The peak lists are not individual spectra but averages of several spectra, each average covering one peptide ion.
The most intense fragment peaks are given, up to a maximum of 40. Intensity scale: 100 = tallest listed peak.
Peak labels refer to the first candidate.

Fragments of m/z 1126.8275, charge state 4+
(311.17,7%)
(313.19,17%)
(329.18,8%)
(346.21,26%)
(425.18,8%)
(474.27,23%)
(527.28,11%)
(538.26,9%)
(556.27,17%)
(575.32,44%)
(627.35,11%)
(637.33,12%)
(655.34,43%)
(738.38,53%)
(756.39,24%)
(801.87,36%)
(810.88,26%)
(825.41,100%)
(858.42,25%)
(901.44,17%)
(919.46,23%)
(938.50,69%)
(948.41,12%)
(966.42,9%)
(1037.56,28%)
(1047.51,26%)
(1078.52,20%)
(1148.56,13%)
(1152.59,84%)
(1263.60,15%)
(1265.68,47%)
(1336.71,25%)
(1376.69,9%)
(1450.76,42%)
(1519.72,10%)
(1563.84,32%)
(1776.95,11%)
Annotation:
  825.41 y_7
  1152.59 y_10
  938.50 y_8
  738.38 y_6
  1265.68 y_11
  575.32 y_5
  655.34 b_7
  1450.76 y_13
  1563.84 y_14
  1037.56 y_9
  1047.51 b_10
  346.21 y_3
  1336.71 y_12
  756.39 b_8
  474.27 y_4
  919.46 b_9
  901.44 b_9-H2O
  313.19 b_4
  556.27 b_6
  1148.56 b_11
  637.33 b_7-H2O
  627.35 a_7
  1776.95 y_16
  1519.72 b_14
  538.26 b_6-H2O
  329.18 y_3-NH3
  425.18 internal YFN
Proposed peptides:
1) AAGIQDVTYQTDQQTLILNTATAYFNVLNAIDVLSYTQAQK	99%
PTMs: none; Chemical formula: C200H315N51O67; Monoisotopic mass: 4503.2809 Da; Bond coverage: 21 of 40; Protein match: Outer membrane protein TolC (tolC, P02930); Species: Escherichia coli; Residues whose order the peaks leave open: A1-I4, Q5-D6, D12-Q14, T15-F25, N26-V27, A39-K41

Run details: Sample source (organism): Escherichia coli. Acquired with HCD fragmentation.